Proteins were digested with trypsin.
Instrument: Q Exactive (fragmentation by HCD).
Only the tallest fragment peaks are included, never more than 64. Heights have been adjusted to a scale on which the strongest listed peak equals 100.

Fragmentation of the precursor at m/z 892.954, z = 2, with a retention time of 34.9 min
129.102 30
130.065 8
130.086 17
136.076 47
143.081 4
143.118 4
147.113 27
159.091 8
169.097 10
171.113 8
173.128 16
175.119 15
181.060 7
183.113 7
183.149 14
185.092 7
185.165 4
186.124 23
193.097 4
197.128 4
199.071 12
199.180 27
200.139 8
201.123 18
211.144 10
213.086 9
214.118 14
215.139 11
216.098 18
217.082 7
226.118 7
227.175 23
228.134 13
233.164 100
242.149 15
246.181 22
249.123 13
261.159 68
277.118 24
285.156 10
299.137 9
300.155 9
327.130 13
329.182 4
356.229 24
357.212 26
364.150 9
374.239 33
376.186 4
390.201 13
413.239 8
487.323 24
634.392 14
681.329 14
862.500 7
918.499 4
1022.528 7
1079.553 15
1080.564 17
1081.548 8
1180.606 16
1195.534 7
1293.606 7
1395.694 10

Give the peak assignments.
[(233.164, "a2"), (261.159, "b2"), (374.239, "y3"), (129.102, "y1-H2O"), (147.113, "y1"), (357.212, "y3-NH3"), (356.229, "y3-H2O"), (487.323, "y4"), (246.181, "y2"), (130.086, "y1-NH3"), (1080.564, "y9 M+1"), (1180.606, "y10"), (1079.553, "y9"), (634.392, "y5"), (390.201, "b3"), (1395.694, "y12"), (364.150, "int(FES)"), (862.500, "y7"), (1022.528, "y8"), (376.186, "int(DLF)")]

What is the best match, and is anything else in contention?
IFESQTGC(+57.02)DLFIQVK
Conf.: high
Competing matches: n/a

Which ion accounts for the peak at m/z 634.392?
What appears at m/z 634.392 is y5, namely the last 5 residues (FIQVK), charge 1+.

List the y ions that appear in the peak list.
y1, y2, y3, y4, y5, y7, y8, y9, y10 and y12.